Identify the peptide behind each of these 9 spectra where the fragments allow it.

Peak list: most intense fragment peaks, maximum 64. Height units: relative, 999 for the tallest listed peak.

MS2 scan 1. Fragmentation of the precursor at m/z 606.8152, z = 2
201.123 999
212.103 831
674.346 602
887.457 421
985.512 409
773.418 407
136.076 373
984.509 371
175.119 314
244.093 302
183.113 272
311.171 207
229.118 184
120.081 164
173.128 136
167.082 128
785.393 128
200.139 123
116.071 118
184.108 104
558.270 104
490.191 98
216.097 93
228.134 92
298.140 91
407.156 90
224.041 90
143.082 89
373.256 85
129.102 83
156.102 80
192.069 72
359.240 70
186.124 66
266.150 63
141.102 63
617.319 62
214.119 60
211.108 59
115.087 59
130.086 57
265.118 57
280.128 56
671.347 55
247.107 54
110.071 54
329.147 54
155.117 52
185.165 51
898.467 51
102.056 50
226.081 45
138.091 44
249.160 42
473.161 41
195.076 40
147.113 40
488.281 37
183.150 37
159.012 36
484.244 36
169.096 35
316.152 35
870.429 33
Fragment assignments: none made
Top candidate: unidentified

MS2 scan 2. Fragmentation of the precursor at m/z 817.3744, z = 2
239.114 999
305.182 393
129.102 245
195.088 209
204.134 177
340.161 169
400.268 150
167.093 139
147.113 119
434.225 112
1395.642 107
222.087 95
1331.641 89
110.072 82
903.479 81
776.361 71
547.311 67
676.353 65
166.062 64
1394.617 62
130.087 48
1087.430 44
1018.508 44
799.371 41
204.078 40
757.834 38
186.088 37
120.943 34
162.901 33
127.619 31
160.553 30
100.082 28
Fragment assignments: 110.07: immonium H; 129.10: y1-H2O; 130.09: y1-NH3; 147.11: y1; 204.13: y2; 239.11: b2; 305.18: y3; 340.16: b3; 434.23: y4; 547.31: y5; 676.35: y6; 903.48: y9; 1018.51: y10; 1087.43: b10; 1331.64: y13-CH4SO; 1395.64: y13
Top candidate: THTM[Oxidation]EN[Deamidated]GGIELETGK 0.99
Explained intensity: 72%

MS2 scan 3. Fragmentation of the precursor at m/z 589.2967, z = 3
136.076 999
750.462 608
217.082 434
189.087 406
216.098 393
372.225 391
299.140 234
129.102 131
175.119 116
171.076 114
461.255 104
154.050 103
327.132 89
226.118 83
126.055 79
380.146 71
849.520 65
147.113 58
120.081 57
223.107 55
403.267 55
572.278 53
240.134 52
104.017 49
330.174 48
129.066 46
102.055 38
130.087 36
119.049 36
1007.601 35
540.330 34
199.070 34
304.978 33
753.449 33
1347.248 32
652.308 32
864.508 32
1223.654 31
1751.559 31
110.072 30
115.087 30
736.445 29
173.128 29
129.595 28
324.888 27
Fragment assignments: 102.06: immonium E; 110.07: immonium H; 136.08: immonium Y; 189.09: a2; 199.07: b2-H2O; 217.08: b2; 299.14: YY-CO internal; 327.13: YY internal; 380.15: b3; 403.27: y3; 540.33: y4; 750.46: y6; 1007.60: y9
Top candidate: SEYYSEGTVPLHTLR[Methyl] 0.45

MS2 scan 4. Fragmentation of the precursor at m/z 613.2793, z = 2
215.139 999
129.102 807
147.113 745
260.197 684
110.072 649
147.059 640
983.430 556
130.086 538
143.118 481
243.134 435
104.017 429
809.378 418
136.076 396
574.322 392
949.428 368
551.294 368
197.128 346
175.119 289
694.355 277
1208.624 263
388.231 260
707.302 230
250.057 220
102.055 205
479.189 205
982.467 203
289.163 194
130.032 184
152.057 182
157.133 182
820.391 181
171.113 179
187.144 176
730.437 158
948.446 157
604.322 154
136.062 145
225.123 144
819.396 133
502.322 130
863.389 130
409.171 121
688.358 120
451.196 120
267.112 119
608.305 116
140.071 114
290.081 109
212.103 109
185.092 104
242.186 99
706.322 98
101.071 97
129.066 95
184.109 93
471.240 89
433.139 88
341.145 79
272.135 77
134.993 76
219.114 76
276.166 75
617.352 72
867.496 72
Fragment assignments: 102.06: a1; 136.08: immonium Y; 175.12: y1; 215.14: a2; 225.12: b2-H2O; 243.13: b2; 272.14: y2-NH3; 289.16: y2; 388.23: y3; 433.14: C[+71.0371]DE[+14.0157] internal; 551.29: y4; 694.36: y5; 809.38: y6; 983.43: y7
Top candidate: ELC[+71.0371]DE[+14.0157]YVNR 0.40

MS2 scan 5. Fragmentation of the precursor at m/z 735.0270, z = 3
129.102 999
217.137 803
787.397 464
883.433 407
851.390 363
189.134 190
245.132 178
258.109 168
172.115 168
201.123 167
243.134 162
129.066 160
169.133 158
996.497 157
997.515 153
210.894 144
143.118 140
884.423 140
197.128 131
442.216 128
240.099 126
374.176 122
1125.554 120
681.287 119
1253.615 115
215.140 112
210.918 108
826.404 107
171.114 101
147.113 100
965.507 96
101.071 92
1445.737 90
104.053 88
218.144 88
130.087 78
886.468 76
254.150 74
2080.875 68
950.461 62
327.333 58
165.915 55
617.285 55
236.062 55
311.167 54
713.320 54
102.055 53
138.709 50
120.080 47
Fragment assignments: 101.07: immonium Q; 102.06: immonium E; 104.05: immonium M; 189.13: y1; 442.22: b8^2; 617.29: y5-CH4SO; 681.29: y5; 713.32: b6; 787.40: y7-CH4SO; 826.40: b7; 851.39: y7; 883.43: b8; 886.47: y8-CH4SO; 950.46: y8; 1125.55: b10; 1253.62: b11
Top candidate: RPNTDELGLEQVGIEM[Oxidation]TDR[Methyl] 0.70; RPNTDELGLEQVGIE[Methyl]M[Oxidation]TDR 0.10; RPNTDELGLEQVGIEM[Oxidation]TD[Methyl]R 0.05
Same sequence; the site is what is uncertain.

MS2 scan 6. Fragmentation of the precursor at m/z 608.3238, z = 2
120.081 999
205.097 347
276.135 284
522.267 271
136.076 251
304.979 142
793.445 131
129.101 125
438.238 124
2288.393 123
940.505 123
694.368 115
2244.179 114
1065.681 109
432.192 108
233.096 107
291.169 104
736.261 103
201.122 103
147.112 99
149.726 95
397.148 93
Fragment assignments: 120.08: immonium F; 129.10: y1-H2O; 147.11: y1; 205.10: b2; 276.14: b3; 291.17: y3; 438.24: y4; 522.27: b5; 694.37: y6; 793.45: y7; 940.51: y8
Top candidate: FGAFVE[Methyl]IFSGK 0.85
Explained intensity: 67%

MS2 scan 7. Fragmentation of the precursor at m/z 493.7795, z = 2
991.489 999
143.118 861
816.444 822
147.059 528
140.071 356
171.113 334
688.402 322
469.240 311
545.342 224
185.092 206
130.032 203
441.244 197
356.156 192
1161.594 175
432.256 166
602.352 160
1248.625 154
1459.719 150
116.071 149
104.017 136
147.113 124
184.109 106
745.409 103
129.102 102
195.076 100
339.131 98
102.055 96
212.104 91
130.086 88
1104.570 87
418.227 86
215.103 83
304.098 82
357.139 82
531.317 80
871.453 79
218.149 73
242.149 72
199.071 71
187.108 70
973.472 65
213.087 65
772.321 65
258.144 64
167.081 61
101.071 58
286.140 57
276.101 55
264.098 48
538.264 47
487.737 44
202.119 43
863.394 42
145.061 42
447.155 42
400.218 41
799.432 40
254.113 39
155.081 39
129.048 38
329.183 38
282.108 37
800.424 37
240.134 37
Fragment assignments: 102.06: immonium E; 129.10: y1-H2O; 130.09: y1-NH3; 143.12: a2; 147.11: y1; 171.11: b2; 218.15: y2; 242.15: b3; 286.14: AE[Methyl]A internal; 329.18: y3-H2O; 400.22: y4-H2O; 418.23: y4; 531.32: y5; 602.35: y6; 745.41: y7; 799.43: y8-NH3; 816.44: y8
Top candidate: AVAE[Methyl]ALAEAK 0.90
Explained intensity: 33%

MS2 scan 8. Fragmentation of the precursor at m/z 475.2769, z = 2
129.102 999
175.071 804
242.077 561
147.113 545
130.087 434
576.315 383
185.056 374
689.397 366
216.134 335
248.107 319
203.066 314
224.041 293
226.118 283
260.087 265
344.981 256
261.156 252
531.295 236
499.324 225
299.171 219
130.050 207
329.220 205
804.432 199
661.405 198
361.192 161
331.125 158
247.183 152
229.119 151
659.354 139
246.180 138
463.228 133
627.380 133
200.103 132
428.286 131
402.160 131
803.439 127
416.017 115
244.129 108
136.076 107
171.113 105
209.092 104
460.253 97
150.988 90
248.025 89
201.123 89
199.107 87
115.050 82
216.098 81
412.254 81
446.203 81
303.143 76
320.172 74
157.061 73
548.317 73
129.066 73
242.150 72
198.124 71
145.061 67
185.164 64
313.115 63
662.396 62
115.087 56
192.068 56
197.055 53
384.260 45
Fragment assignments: 129.10: y1-H2O; 130.09: y1-NH3; 136.08: immonium Y; 147.11: y1; 244.13: y2-NH3; 261.16: y2; 303.14: b2-NH3; 320.17: b2; 446.20: b3-NH3; 463.23: b3; 548.32: a4; 576.32: b4; 661.41: a5; 689.40: b5; 803.44: b6
Top candidate: YRE[Methyl]LINK 0.90
Explained intensity: 32%

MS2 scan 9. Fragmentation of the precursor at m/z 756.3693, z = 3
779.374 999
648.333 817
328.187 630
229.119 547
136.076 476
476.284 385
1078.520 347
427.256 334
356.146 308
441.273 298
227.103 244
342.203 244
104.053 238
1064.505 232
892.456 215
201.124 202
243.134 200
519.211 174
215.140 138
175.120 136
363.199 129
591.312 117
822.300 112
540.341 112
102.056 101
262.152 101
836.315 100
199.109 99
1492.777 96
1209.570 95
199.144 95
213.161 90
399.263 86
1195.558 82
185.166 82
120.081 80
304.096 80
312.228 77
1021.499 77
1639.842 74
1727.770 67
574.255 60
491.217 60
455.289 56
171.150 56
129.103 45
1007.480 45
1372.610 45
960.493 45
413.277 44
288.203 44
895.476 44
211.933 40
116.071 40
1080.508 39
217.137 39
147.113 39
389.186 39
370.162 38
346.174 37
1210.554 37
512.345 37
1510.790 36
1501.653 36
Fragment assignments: none made
Top candidate: unknown

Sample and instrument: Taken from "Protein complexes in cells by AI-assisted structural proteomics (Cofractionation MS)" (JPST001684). The sample is from Bacillus subtilis subsp. subtilis str. 168. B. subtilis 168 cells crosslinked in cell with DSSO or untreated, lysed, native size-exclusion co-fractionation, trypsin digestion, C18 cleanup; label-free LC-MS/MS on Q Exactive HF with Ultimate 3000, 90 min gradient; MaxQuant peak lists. The protease here was trypsin.